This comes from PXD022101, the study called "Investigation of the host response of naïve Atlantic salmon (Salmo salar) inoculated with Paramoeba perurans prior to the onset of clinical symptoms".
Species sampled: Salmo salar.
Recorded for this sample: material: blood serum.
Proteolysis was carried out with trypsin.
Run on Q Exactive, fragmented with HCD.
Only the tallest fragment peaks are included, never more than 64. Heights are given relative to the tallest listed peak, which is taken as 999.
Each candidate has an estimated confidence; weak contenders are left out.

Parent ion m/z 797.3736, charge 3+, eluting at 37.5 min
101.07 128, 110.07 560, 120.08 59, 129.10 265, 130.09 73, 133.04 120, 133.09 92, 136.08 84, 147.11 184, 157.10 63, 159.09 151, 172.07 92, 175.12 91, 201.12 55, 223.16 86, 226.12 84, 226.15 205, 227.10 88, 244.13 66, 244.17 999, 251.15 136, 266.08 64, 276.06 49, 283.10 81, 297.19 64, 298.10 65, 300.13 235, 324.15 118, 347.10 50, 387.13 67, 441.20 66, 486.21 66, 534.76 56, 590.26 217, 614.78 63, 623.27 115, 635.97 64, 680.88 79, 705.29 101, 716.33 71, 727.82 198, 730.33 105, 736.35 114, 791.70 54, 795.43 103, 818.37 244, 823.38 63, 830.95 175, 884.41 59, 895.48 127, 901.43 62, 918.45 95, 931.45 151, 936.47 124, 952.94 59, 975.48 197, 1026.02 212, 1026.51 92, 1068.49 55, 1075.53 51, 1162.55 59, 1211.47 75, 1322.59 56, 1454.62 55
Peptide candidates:
1. NGQWHLSLPEC(+57.02)HIIDC(+57.02)GEPK | 99%
Elemental formula: C103H156N30O32S2; Monoisotopic mass: 2389.0943 Da; Share of listed intensity explained: 71%; Backbone bonds with an ion: 15 of 19; From protein: complement subcomponent C1r (c1r, A0ABM3DC40); Neutral mass: 2389.099 Da; Order not fixed by the main ion series: N1-G2, P9-E10, C16-E18
Fragment assignments: 101.07 imm(Q), 110.07 imm(H), 129.10 y1-H2O, 130.09 y1-NH3, 133.04 imm(C(cam)), 147.11 y1, 159.09 imm(W), 172.07 b2, 201.12 int(LS), 223.16 int(HL-CO), 226.15 y2-H2O, 227.10 int(PE), 244.17 y2, 251.15 int(HL), 276.06 int(DC(+57.02)), 283.10 b3-NH3, 298.10 int(C(+57.02)H), 300.13 b3, 324.15 int(WH), 347.10 int(C(+57.02)GE), 387.13 int(PEC(+57.02)), 486.21 b4, 534.76 y9²⁺, 590.26 y5, 614.78 y10²⁺, 623.27 b5, 705.29 y6, 727.82 y12²⁺, 730.33 b12²⁺, 736.35 b6, 791.70 prec-NH3³⁺, 818.37 y7, 823.38 b7, 918.45 b8-H2O, 931.45 y8, 936.47 b8, 952.94 y16²⁺, 1322.59 b11